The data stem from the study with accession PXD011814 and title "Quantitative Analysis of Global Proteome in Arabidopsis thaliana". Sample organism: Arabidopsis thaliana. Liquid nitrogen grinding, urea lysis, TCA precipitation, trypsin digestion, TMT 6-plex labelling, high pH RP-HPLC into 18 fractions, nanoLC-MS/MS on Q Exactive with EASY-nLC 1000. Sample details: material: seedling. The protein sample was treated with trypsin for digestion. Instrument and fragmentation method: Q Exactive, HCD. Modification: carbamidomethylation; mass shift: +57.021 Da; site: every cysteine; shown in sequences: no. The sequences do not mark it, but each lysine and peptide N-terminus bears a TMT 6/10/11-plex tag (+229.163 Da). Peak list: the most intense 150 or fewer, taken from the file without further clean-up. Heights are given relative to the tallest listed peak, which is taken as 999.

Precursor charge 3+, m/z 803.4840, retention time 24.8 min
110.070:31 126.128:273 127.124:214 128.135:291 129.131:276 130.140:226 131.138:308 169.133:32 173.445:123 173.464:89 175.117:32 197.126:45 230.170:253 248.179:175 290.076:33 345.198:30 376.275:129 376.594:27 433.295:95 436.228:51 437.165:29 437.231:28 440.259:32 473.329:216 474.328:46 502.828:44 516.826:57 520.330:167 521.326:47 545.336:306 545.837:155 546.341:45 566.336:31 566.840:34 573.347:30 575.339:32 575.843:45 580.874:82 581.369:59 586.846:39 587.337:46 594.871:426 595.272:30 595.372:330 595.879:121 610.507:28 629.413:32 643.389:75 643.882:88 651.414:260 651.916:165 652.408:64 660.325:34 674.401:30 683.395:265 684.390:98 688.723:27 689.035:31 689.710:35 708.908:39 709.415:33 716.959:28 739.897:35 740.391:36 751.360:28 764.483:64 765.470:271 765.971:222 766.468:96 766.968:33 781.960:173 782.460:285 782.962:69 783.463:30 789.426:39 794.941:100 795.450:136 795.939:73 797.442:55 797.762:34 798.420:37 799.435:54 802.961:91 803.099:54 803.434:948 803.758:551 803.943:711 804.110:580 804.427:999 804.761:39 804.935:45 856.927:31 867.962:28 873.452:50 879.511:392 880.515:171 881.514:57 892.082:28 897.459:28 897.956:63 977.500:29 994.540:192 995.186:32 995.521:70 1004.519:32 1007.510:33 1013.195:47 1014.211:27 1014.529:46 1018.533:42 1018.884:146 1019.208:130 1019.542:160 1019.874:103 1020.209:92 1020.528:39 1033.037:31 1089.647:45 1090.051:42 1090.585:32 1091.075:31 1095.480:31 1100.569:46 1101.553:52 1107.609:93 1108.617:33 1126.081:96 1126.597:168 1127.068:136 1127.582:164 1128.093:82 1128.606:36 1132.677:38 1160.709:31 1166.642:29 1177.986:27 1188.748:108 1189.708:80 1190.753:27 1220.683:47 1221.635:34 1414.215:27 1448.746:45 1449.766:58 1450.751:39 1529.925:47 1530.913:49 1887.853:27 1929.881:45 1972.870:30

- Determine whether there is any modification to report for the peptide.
  Nope.

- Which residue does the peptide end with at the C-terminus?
  K = lysine.

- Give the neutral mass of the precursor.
  Result 2407.430 Da; calc: (m/z − 1.00728) × 3.

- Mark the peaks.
  594.87	b8^2
879.51	y6
595.37	b8^2 iso1
131.14	reporter ion
545.34	b7^2
128.14	reporter ion
782.46	y5
129.13	reporter ion
126.13	reporter ion
765.47	b11^2
683.40	y4
651.41	b9^2
230.17	tag ion
130.14	reporter ion
765.97	b11^2 iso1
127.12	reporter ion
994.54	y7
880.52	y6 iso1
520.33	y3
651.92	b9^2 iso1
545.84	b7^2 iso1
376.28	y1
595.88	b8^2 iso2
1188.75	b8
766.47	b11^2 iso2
433.30	y2
1107.61	y8
516.83	b6^2
881.51	y6 iso2
1529.93	b11
546.34	b7^2 iso2
197.13	PV internal
1108.62	y8 iso1
766.97	b11^2 iso3
440.26	y6^2
1090.59	y8-17
169.13	PV-28 internal
783.46	y5 iso1
977.50	y7-17

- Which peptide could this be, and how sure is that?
  KVASSTGVILDPVYSGK (0.99)

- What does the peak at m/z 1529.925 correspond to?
  m/z 1529.925 = b11; the first 11 residues (KVASSTGVILD), charge 1+.

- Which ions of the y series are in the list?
  y1, y2, y3, y4, y5, y6, y7 and y8.

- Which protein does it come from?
  Bifunctional D-cysteine desulfhydrase/1-aminocyclopropane-1-carboxylate deaminase, mitochondrial (DCD, F4HYF3), residues 320 to 336; it is shared, with other genes numbering 3.

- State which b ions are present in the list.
  b6, b7, b8, b9 and b11.